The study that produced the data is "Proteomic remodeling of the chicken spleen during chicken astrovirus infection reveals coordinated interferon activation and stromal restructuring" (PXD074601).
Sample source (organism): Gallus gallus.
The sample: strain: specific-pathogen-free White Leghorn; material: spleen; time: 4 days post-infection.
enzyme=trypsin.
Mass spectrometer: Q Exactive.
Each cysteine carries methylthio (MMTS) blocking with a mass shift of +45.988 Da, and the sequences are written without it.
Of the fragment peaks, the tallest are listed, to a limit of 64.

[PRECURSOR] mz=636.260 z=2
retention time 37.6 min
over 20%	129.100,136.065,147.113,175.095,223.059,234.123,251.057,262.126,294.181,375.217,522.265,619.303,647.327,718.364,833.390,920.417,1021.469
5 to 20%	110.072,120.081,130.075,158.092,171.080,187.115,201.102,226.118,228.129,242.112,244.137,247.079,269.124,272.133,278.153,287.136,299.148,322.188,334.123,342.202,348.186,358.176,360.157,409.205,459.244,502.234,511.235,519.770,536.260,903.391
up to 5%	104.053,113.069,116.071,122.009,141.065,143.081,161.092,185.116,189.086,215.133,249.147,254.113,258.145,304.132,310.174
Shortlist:
- TCTSDASTHFR: 99%
Explained intensity: 37%
Precursor neutral mass: 1270.505 Da
Order not shown by the fragments: T1-C2, S7-T8, F10-R11
Fragment annotation: 920.417 y8, 223.059 a2, 1021.469 y9, 718.364 y6, 833.390 y7, 251.057 b2, 647.327 y5, 110.072 imm(H), 120.081 imm(F), 322.188 y2, 158.092 y1-NH3, 459.244 y3, 511.235 y9 2+, 502.234 y9-H2O 2+, 903.391 y8-NH3